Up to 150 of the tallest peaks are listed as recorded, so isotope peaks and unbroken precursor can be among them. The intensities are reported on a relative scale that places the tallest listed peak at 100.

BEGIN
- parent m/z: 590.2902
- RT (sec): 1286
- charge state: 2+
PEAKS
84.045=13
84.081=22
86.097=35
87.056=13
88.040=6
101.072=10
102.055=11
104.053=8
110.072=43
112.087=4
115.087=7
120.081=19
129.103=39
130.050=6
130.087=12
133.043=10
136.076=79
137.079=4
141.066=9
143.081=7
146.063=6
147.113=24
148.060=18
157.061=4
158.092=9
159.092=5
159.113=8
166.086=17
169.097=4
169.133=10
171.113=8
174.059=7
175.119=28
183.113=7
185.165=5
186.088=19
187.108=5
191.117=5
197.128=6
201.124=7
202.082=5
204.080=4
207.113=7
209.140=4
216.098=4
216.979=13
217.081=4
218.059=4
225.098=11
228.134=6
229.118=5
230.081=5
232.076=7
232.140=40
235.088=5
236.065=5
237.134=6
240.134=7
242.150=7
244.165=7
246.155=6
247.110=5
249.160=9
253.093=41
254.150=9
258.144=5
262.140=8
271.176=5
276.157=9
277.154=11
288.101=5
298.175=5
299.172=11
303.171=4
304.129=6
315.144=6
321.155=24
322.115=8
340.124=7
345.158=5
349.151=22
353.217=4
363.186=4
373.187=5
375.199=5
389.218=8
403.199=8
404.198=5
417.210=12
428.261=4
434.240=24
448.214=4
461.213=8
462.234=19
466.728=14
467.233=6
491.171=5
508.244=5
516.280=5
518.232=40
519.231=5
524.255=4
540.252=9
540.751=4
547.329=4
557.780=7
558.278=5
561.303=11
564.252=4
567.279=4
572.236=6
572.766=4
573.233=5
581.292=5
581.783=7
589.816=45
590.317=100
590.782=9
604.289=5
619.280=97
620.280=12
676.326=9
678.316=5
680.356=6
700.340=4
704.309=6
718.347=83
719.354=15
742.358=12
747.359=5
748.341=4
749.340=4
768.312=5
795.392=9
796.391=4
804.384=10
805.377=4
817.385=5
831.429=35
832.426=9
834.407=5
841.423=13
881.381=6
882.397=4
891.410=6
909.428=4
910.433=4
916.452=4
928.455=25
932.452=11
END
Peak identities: 175.119 y1 | 232.140 y2 | 461.213 y5 | 518.232 y6 | 619.280 y7 | 718.347 y8 | 831.429 y9 | 186.088 b3 | 349.151 b4 | 462.234 b5 | 561.303 b6 | 700.340 y8-H2O | 87.056 a2 | 158.092 a3 | 321.155 a4 | 434.240 a5 | 581.292 parent-H2O^2 | 581.783 parent-NH3^2 | 216.098 int TGG | 240.134 int VTG-H2O | 258.144 int VTG | 86.097 imm(L/I) | 88.040 imm(D) | 112.087 imm(R-NH3) | 136.076 imm(Y) | 137.079 imm(Y)+i | 519.231 y6+i | 620.280 y7+i | 719.354 y8+i | 832.426 y9+i
Peptide matches:
1) GGAYLVTGGGDGR, probability 99%
Share of listed intensity explained: 38%
Protein match: Cilia- and flagella-associated protein 52 (QR46_2393, A0A132NU91)
Measured neutral mass: 1178.566 Da
Order not fixed by the main ion series: G1-A3, G9-D11
Another precursor seems to contribute: DHSVSYVSMR (2+), giving 253.093 b2 | 340.124 b3 | 742.358 y6 | 841.423 y7 | 928.455 y8

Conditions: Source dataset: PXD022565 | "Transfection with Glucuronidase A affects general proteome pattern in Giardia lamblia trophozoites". Biological source: Giardia duodenalis assemblage B. Proteins were proteolysed with trypsin. The instrument was Q Exactive HF, and the fragmentation method was HCD.